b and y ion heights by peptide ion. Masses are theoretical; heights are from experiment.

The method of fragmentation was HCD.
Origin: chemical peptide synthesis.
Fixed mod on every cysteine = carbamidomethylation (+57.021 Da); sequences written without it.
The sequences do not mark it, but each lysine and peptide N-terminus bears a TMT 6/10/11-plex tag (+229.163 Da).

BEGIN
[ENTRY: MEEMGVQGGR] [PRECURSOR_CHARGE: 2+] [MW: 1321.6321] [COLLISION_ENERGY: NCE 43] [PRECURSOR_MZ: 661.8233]
Mass  Abundance  Ion
175.119  0.85  y1+
232.140  0.14  y2+
289.162  0.27  y3+
361.211  0.57  b1+
417.220  0.20  y4+
490.253  0.56  b2+
516.289  0.08  y5+
573.310  0.25  y6+
619.296  0.92  b3+
704.351  0.42  y7+
750.336  0.37  b4+
807.358  1.00  b5+
833.393  0.25  y8+
906.426  0.19  b6+
962.436  0.13  y9+
1034.485  0.04  b7+
END

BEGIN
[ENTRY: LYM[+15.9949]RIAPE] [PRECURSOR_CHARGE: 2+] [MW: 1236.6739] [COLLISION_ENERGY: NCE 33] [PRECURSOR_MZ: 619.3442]
Mass  Abundance  Ion
148.060  0.01  y1+
245.113  1.00  y2+
316.150  0.15  y3+
343.254  0.30  b1+
405.231  0.17  b4++
461.773  0.09  b5++
497.291  0.22  b6++
506.318  0.13  b2+
545.818  0.08  b7++
585.336  0.05  y5+
653.353  0.04  b3+
732.371  0.02  y6+
895.434  0.07  y7+
993.575  0.04  b6+
END

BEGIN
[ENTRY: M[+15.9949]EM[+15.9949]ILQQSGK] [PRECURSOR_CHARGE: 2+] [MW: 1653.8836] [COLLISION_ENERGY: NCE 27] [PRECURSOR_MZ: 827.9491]
Mass  Abundance  Ion
376.276  0.45  y1+
377.206  0.66  b1+
433.297  0.71  y2+
506.248  0.68  b2+
520.329  0.98  y3+
648.388  0.96  y4+
653.284  0.28  b3+
766.368  0.35  b4+
776.446  1.00  y5+
879.452  0.52  b5+
889.530  0.84  y6+
1002.615  0.27  y7+
1007.510  0.24  b6+
1135.569  0.23  b7+
1149.650  0.30  y8+
1278.693  0.20  y9+
END

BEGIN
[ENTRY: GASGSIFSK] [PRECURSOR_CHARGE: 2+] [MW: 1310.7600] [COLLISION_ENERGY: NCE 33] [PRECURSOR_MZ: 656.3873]
Mass  Abundance  Ion
287.192  0.43  b1+
358.229  0.53  b2+
376.276  0.75  y1+
445.261  0.35  b3+
463.308  0.79  y2+
502.282  0.21  b4+
589.314  0.77  b5+
610.376  1.00  y3+
702.398  0.80  b6+
723.460  0.33  y4+
810.492  0.22  y5+
849.467  0.62  b7+
867.514  0.42  y6+
936.499  0.38  b8+
954.546  0.97  y7+
1025.583  0.35  y8+
END

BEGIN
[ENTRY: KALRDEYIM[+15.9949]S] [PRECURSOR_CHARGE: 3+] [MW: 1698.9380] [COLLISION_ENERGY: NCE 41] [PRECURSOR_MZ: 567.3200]
Mass  Abundance  Ion
106.050  0.18  y1+
253.085  0.23  y2+
294.218  0.11  b1++
329.736  0.12  b2++
386.278  0.16  b3++
464.329  0.14  b4++
521.842  0.71  b5++
586.364  1.00  b6++
658.465  0.02  b2+
667.895  0.52  b7++
724.437  0.07  b8++
1171.720  0.02  b6+
1334.783  0.02  b7+
END

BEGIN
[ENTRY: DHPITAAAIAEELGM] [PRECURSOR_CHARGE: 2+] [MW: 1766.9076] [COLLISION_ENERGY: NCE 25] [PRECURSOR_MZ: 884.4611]
Mass  Abundance  Ion
150.058  0.01  y1+
207.080  0.02  y2+
320.164  0.03  y3+
345.197  0.01  b1+
449.206  0.02  y4+
468.261  0.09  b7++
482.256  0.05  b2+
503.780  0.41  b8++
560.322  0.26  b9++
578.249  0.02  y5+
595.840  0.24  b10++
649.286  0.04  y6+
660.361  0.40  b11++
692.393  0.04  b4+
724.883  1.00  b12++
781.425  0.22  b13++
793.441  0.02  b5+
809.936  0.20  b14++
833.407  0.01  y8+
864.478  0.03  b6+
935.515  0.05  b7+
1006.552  0.08  b8+
1119.636  0.10  b9+
1190.673  0.04  b10+
1319.716  0.02  b11+
END

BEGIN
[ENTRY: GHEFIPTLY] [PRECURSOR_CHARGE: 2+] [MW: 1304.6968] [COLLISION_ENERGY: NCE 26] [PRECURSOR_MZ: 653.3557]
Mass  Abundance  Ion
182.081  0.02  y1+
295.165  0.08  y2+
350.684  0.10  b4++
396.213  0.01  y3+
407.226  0.19  b5++
424.251  0.02  b2+
455.753  0.05  b6++
493.266  0.40  y4+
506.277  0.14  b7++
553.293  0.05  b3+
562.819  0.03  b8++
606.350  0.02  y5+
700.362  0.27  b4+
813.446  1.00  b5+
1011.546  0.06  b7+
1124.630  0.01  b8+
END

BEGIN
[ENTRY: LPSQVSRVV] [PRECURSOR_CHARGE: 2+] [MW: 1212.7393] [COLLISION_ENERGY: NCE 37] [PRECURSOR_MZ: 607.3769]
Mass  Abundance  Ion
217.155  0.04  y2+
343.254  0.75  b1+
373.256  0.01  y3+
436.253  0.03  y8++
460.288  0.04  y4+
499.303  0.29  b7++
527.339  0.04  b3+
548.837  0.05  b8++
559.356  0.03  y5+
655.398  0.23  b4+
687.415  0.03  y6+
754.466  0.10  b5+
774.447  0.06  y7+
841.498  0.06  b6+
871.500  1.00  y8+
END

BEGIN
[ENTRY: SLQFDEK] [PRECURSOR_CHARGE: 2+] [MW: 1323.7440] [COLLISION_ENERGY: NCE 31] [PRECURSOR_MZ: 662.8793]
Mass  Abundance  Ion
317.202  0.38  b1+
376.276  0.31  y1+
430.286  0.31  b2+
505.318  1.00  y2+
558.345  0.38  b3+
620.345  0.23  y3+
705.413  0.15  b4+
767.414  0.31  y4+
820.440  1.00  b5+
895.472  0.31  y5+
949.483  0.23  b6+
1008.556  0.23  y6+
END

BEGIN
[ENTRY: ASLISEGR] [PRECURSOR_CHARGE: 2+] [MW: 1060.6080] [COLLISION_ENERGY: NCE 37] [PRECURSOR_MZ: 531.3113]
Mass  Abundance  Ion
175.119  0.35  y1+
232.140  1.00  y2+
301.207  0.23  b1+
361.183  0.04  y3+
388.239  0.23  b2+
448.215  0.10  y4+
501.323  0.65  b3+
561.299  0.10  y5+
614.407  0.53  b4+
674.383  0.08  y6+
701.440  0.38  b5+
761.415  0.32  y7+
830.482  0.39  b6+
887.504  0.20  b7+
END